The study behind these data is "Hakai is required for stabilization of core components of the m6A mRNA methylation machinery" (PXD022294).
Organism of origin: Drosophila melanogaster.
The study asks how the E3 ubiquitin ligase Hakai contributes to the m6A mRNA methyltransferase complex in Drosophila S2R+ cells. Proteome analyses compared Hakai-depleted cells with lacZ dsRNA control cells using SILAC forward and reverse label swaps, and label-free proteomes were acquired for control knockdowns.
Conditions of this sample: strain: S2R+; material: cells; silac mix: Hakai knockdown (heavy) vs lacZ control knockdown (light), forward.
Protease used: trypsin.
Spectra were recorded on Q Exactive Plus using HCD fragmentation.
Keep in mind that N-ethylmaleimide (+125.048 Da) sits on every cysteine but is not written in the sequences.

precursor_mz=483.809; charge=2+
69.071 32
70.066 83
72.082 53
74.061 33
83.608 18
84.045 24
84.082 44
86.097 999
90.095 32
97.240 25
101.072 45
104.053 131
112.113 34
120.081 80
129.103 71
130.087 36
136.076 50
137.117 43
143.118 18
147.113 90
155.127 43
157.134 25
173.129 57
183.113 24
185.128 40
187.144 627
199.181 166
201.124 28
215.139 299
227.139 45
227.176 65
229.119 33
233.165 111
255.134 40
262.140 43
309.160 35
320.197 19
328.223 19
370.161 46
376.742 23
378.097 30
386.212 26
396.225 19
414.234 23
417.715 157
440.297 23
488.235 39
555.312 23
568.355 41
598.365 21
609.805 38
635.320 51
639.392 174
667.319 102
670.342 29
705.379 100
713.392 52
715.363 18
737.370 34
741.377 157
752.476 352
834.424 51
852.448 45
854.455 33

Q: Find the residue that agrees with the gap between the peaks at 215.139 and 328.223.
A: With a residue mass of 113.084, leucine or isoleucine (L/I) matches the gap of 113.084.

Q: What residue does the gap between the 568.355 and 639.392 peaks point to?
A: Observed 71.037, residue mass 71.037, matched to alanine (A).

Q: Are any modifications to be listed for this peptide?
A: Yes: a heavy SILAC label on K9.

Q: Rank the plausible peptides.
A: TLIAQTIAK[Label:13C(6)15N(2)] (98%)

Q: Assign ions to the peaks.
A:
a1	74.061
imm Q-NH3	84.045
imm L/I	86.097
imm Q	101.072
y1-H2O	137.117
y1	155.127
internal IA-CO	157.134
internal IA	185.128
a2	187.144
internal LI-CO	199.181
b2	215.139
internal LI	227.176
y6²⁺	320.197
b3	328.223
y7²⁺	376.742
internal IAQT	414.234
y4	440.297
y5	568.355
y6	639.392
y7	752.476

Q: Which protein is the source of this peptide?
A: Caseinolytic protease chaperone subunit, isoform C (ClpX, A0A0B4LID7), residues 341 to 349.

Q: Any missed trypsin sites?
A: Count: 0.

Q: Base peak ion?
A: mz=86.097; ion=imm L/I; description=the immonium ion of leucine or isoleucine

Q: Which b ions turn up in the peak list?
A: b2 and b3.